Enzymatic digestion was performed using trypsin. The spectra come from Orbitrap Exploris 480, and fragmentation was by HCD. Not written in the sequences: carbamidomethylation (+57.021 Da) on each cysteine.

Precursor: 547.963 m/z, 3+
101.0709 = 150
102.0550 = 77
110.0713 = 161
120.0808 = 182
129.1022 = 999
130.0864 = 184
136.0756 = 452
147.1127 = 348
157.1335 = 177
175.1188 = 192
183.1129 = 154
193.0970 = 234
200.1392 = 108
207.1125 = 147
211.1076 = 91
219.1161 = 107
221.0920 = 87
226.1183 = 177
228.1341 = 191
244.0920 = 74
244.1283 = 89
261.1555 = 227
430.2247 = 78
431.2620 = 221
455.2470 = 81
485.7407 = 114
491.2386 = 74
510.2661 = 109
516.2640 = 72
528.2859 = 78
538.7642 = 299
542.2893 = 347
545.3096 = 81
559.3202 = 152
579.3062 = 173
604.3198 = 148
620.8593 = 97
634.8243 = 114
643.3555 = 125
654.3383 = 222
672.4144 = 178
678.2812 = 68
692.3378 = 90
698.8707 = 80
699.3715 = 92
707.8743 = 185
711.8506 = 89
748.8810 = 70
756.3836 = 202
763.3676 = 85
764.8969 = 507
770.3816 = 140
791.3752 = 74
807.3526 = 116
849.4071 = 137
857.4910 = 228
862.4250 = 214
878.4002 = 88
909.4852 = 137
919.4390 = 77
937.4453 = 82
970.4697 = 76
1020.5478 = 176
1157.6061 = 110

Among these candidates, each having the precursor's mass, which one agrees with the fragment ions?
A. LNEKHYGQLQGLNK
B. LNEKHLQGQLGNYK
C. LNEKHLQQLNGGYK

Option A: LNEKHYGQLQGLNK. Per candidate, the matched b and y ions number 15 for A, 8 for B and 8 for C.

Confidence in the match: 99%
Peak identities: 147.1127 = y1 | 261.1555 = y2 | 431.2620 = y4 | 559.3202 = y5 | 857.4910 = y8 | 1020.5478 = y9 | 1157.6061 = y10 | 579.3062 = y10++ | 643.3555 = y11++ | 707.8743 = y12++ | 764.8969 = y13++ | 510.2661 = y13+++ | 228.1341 = b2 | 970.4697 = b8 | 485.7407 = b8++ | 634.8243 = b11++ | 129.1022 = y1-H2O | 130.0864 = y1-NH3 | 244.1283 = y2-NH3 | 698.8707 = y12-H2O++ | 756.3836 = y13-NH3++ | 211.1076 = b2-NH3 | 604.3198 = b5-H2O | 200.1392 = a2 | 193.0970 = internal YG-CO | 221.0920 = internal YG | 244.0920 = internal NE | 101.0709 = Imm-Q | 102.0550 = Imm-E | 110.0713 = Imm-H | 136.0756 = Imm-Y | 699.3715 = y12-H2O++ iso1